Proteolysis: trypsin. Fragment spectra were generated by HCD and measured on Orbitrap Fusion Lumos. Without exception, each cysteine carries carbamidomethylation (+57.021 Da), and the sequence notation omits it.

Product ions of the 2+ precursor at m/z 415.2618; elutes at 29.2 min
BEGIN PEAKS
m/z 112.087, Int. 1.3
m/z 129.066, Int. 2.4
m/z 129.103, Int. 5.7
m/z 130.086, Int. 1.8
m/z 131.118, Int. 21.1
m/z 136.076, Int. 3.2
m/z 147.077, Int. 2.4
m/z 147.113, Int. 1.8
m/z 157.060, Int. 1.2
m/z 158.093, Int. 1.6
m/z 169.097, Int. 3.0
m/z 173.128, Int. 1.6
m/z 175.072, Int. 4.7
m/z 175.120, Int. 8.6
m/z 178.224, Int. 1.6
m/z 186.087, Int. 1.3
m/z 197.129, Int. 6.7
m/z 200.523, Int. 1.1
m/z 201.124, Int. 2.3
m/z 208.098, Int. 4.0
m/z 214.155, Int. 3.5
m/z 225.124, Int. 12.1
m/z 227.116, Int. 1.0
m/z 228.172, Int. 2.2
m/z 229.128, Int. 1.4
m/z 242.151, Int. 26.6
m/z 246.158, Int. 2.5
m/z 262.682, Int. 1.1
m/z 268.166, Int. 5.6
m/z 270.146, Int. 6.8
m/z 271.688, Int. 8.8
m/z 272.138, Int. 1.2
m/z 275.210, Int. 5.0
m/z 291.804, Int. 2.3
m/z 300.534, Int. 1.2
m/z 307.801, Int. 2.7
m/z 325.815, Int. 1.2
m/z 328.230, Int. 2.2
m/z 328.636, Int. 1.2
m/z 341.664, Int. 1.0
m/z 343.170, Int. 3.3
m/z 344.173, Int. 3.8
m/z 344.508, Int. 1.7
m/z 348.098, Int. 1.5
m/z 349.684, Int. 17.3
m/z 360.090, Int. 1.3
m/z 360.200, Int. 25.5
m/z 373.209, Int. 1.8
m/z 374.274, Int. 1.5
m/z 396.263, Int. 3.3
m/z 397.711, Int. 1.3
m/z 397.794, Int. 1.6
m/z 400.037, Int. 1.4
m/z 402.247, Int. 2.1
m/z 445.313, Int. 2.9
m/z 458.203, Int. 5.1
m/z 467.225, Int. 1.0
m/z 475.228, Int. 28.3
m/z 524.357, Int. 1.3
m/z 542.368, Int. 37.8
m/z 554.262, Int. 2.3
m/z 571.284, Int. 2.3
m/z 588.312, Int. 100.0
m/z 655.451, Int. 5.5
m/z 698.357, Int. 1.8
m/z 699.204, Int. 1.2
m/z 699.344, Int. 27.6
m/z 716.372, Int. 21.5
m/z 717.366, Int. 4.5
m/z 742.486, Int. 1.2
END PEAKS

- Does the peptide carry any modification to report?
  No reportable modification.

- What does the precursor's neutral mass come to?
  828.509 Da = 2 × (m/z − 1.00728).

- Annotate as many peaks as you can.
  y1-H2O at 129.103 | y1-NH3 at 130.086 | a2 at 147.077 | y1 at 147.113 | b2-H2O at 157.060 | b2 at 175.072 | b3-H2O at 270.146 | y5^2 at 271.688 | y2 at 275.210 | y6^2 at 328.230 | y3 at 374.274 | y4 at 445.313 | y5 at 542.368 | y6 at 655.451 | y7 at 742.486

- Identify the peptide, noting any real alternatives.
  SSLPAVKK
Conf.: 0.99

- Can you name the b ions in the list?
  b2.